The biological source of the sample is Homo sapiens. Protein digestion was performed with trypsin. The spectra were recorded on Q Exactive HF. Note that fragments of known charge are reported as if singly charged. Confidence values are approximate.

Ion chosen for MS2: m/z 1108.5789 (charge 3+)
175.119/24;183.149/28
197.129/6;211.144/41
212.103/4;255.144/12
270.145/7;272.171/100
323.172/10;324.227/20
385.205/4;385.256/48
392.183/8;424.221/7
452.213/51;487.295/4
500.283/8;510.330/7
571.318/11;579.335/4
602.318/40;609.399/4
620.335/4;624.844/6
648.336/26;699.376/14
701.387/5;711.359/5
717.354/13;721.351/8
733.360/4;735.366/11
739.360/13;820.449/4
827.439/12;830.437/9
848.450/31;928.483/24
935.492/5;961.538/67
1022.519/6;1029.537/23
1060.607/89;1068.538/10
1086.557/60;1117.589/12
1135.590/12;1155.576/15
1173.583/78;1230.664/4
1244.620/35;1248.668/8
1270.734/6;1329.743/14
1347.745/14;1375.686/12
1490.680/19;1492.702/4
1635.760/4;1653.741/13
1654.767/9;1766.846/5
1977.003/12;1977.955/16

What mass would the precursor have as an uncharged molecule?
Taking the proton mass 1.00728 off the m/z and then multiplying by 3 gives 3322.715 Da.

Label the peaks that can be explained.
- y(1)+ +R, 175.119
- y(2)+ +P, 272.171
- y(3)+ +I, 385.256
- y(4)+ +D, 500.283
- y(5)+ +A, 571.318
- y(6)+ +Q, 699.376
- y(7)+ +Q, 827.439
- y(8)+ +T, 928.483
- y(9)+ +T, 1029.537
- y(10)+ +G, 1086.557
- y(11)+ +S, 1173.583
- y(12)+ +A, 1244.620
- y(13)+ +M, 1375.686
- y(14)+ +D, 1490.680
- y(15)+ +Y, 1653.741
- y(16)+ +I, 1766.846
- y(18)+ +PI, 1977.003
- b(4)+, 385.205
- b(7)+ +PQE, 739.360
- b(9)+ +PV, 935.492
- b(10)+ +S, 1022.519
- b(11)+ +I, 1135.590
- b(12)+ +I, 1248.668
- b(13)+ +V, 1347.745
- y(2)-NH3+, 255.144
- y(10)-H2O+, 1068.538
- y(11)-H2O+, 1155.576
- y(15)-H2O+, 1635.760
- b(3)-H2O+, 270.145
- b(7)-H2O+, 721.351
- b(11)-H2O+, 1117.589
- b(12)-H2O+, 1230.664
- b(13)-H2O+, 1329.743
- int(PI-CO), 183.149
- int(VP), 197.129
- int(PI), 211.144
- int(PPQ), 323.172
- int(PII), 324.227
- int(IYD), 392.183
- int(PPQE), 452.213
- int(PVSII), 510.330
- int(PIIYD), 602.318
- int(PVSIIV), 609.399
- int(PPQEPV), 648.336
- int(PIIYDM), 733.360

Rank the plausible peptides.
TSVPPQEPVSIIVPIIYDMASGTTQQADIPR (firm, 99%)

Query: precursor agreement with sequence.
Calculation gives m/z 1108.5779, hence an error of +0.9 ppm.

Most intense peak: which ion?
For m/z 272.171, the assignment is y(2)+: the last 2 residues (PR), charge 1+.